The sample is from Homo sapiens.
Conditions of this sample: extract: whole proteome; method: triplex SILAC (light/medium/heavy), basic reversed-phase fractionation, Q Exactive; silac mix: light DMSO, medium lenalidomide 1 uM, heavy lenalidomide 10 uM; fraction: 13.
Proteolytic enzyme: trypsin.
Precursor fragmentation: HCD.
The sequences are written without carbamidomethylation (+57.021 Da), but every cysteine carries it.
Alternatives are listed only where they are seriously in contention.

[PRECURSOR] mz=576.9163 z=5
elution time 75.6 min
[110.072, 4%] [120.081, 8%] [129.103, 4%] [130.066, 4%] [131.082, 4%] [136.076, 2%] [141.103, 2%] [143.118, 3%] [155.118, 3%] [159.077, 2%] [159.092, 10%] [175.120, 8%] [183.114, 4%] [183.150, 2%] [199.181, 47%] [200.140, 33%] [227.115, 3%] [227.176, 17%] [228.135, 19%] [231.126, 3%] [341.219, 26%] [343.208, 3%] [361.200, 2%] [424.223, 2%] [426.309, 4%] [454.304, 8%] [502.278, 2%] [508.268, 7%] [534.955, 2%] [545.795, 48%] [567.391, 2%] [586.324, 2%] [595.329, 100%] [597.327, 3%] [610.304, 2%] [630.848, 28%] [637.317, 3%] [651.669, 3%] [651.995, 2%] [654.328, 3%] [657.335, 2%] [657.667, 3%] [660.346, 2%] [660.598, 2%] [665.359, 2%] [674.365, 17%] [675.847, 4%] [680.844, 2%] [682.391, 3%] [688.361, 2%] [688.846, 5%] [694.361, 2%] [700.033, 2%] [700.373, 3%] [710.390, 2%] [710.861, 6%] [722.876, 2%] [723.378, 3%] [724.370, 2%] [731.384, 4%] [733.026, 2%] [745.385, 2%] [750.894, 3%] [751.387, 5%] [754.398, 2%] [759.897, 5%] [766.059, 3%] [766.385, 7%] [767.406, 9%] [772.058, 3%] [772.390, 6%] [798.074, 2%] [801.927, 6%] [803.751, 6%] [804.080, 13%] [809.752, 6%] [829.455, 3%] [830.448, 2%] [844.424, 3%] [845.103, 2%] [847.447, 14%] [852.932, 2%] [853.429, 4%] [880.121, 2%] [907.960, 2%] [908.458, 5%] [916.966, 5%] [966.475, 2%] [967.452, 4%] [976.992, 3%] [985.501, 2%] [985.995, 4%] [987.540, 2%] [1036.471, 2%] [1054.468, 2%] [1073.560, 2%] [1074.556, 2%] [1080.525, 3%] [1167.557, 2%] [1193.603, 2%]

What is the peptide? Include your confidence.
IINILTDKHGAWGNSAVSRPLEFWR, probability 99%

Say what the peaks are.
y1 +R at 175.120; y2 +W at 361.200; y3 +F at 508.268; y4 +E at 637.317; y6 +PL at 847.447; y7(2+) +R at 502.278; y8(2+) +S at 545.795; y9(2+) +V at 595.329; y10(2+) +A at 630.848; y11(2+) +S at 674.365; y12(2+) +N at 731.384; y13(2+) +G at 759.897; y14(2+) +W at 852.932; y16(2+) +GA at 916.966; y17(2+) +H at 985.501; y17(3+) at 657.335; y18(3+) +K at 700.033; y20(3+) +TD at 772.058; y21(3+) +L at 809.752; b2 +II at 227.176; b3 +N at 341.219; b4 +I at 454.304; b5 +L at 567.391; b13(2+) at 710.390; y8-NH3 at 1073.560; y9-H2O(2+) at 586.324; y11-H2O(2+) at 665.359; y12-NH3(2+) at 722.876; y13-H2O(2+) at 750.894; y13-NH3(2+) at 751.387; y14-NH3(2+) at 844.424; y16-H2O(2+) at 907.960; y16-NH3(2+) at 908.458; b15-H2O(2+) at 801.927; a2 at 199.181; a4 at 426.309; int(SA-CO) at 131.082; int(SA) at 159.077; int(IN-CO) at 200.140; int(IN) at 228.135; int(VSR) at 343.208; immonium H at 110.072; immonium F at 120.081; immonium W at 159.092; y17(3+) 13C at 657.667; y18(3+) 13C at 700.373; y20(3+) 13C at 772.390; y14(2+) 13C at 853.429; y17(2+) 13C at 985.995; y8-NH3 13C at 1074.556

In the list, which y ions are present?
y1, y2, y3, y4, y6, y7, y8, y9, y10, y11, y12, y13, y14, y16, y17, y18, y20 and y21.

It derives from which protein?
Lipopolysaccharide-responsive and beige-like anchor protein (LRBA, P50851), residues 1957 to 1981.